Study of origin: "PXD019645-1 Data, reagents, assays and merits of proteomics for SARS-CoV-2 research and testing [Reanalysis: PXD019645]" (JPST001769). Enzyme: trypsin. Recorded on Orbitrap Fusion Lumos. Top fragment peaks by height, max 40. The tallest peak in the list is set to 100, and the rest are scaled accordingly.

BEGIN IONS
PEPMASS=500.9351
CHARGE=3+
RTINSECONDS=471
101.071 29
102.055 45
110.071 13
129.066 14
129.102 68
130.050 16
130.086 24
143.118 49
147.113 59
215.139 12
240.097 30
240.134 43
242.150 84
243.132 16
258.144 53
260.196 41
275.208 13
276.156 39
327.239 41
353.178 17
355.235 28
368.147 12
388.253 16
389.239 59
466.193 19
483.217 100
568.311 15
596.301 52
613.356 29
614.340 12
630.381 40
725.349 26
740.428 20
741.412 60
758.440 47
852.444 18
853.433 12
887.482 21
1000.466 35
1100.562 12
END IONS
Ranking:
1. EKQDLEQQLLEK (99%)
Formula: C64H109N17O24 | Precursor error: +0.2 ppm | Residues whose order the peaks leave open: E1-K2, Q3-L5, Q8-L9
Annotation: 101.07 [Q immonium], 102.06 [a1], 129.10 [y1-H2O], 130.09 [y1-NH3], 147.11 [y1], 215.14 [int(LE-CO)], 240.13 [b2-H2O], 242.15 [int(QL)], 243.13 [int(LE)], 258.14 [b2], 276.16 [y2], 355.24 [int(QLL)], 389.24 [y3], 483.22 [b4-H2O], 596.30 [b5-H2O], 613.36 [y5-NH3], 630.38 [y5], 725.35 [b6-H2O], 740.43 [y6-H2O], 741.41 [y6-NH3], 758.44 [y6], 887.48 [y7]